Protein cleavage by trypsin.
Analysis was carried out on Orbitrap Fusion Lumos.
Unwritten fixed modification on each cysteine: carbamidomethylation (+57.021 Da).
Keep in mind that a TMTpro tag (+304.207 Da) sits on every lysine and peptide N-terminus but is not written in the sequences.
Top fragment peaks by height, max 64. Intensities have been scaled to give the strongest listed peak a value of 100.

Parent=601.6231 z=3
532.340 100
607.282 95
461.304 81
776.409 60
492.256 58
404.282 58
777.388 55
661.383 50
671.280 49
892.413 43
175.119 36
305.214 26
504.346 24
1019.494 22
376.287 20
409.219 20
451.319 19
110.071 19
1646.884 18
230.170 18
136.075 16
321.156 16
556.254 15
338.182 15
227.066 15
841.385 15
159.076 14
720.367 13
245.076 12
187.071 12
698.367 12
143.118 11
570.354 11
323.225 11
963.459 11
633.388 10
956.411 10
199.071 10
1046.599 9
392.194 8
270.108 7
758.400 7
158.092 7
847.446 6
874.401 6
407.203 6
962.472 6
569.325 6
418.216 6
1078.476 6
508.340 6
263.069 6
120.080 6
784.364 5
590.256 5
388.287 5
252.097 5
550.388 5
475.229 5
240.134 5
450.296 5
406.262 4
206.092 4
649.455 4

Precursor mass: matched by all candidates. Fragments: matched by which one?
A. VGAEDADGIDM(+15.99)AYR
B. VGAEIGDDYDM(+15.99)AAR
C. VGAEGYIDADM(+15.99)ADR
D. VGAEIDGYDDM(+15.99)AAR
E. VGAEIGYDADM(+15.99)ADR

A
Match counts for b and y ions: 16 for A, 5 for B, 5 for C, 5 for D and 5 for E.

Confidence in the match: almost certain
Matched peaks: 136.075 -> imm. Y, 158.092 -> y1-NH3, 159.076 -> int. DA-CO, 175.119 -> y1, 187.071 -> int. DA, 227.066 -> int. ED-H2O, 245.076 -> int. ED, 263.069 -> int. DM(+15.99), 305.214 -> intact tag, 321.156 -> y2-NH3, 338.182 -> y2, 376.287 -> a1, 392.194 -> y3-NH3, 404.282 -> b1, 409.219 -> y3, 461.304 -> b2, 492.256 -> y4-CH4SO, 504.346 -> a3, 532.340 -> b3, 556.254 -> y4, 607.282 -> y5-CH4SO, 633.388 -> a4, 661.383 -> b4, 671.280 -> y5, 720.367 -> y6-CH4SO, 758.400 -> b5-H2O, 776.409 -> b5, 777.388 -> y7-CH4SO, 784.364 -> y6, 841.385 -> y7, 847.446 -> b6, 892.413 -> y8-CH4SO, 956.411 -> y8, 962.472 -> b7, 1019.494 -> b8, 1078.476 -> y10-CH4SO